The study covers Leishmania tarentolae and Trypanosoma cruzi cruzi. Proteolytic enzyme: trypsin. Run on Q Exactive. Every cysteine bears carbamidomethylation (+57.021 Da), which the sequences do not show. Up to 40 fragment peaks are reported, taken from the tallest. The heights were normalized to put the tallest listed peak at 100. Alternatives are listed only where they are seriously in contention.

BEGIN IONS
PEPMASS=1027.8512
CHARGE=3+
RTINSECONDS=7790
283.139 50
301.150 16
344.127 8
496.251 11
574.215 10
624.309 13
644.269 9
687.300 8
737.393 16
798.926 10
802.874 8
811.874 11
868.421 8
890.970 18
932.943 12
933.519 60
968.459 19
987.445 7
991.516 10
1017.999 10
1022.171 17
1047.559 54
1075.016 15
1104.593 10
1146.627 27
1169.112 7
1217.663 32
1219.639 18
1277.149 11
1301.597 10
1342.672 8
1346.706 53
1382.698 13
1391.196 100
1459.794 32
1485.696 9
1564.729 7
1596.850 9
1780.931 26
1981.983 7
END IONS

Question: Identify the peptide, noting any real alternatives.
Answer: N(deam)GKPMDTELLSNPSHLEAVNPVLQGYTR
Confidence: confident

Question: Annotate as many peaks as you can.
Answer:
283.14 b3-H2O
301.15 b3
344.13 PMD internal
496.25 y4
574.22 PMDTE internal
624.31 y5
644.27 b6
687.30 PMDTEL internal
737.39 y6
798.93 y14++
802.87 b15-H2O++
811.87 b15++
868.42 b16++
890.97 y16++
932.94 b17++
933.52 y8
968.46 b18++
987.45 b9
991.52 y18++
1018.00 b19++
1022.17 p-NH3+++
1047.56 y9
1075.02 b20++
1104.59 y20++
1146.63 y10
1169.11 y21++
1217.66 y11
1219.64 y22++
1277.15 y23++
1301.60 b12
1342.67 y24++
1346.71 y12
1391.20 y25++
1459.79 y13
1485.70 b14
1596.85 y14
1780.93 y16

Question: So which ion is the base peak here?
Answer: The signal at m/z 1391.196 is annotated y25++: the last 25 residues (PMDTELLSNPSHLEAVNPVLQGYTR), charge 2+.

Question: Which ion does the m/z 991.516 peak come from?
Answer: The ion y18++ accounts for m/z 991.516: the last 18 residues (SNPSHLEAVNPVLQGYTR), charge 2+.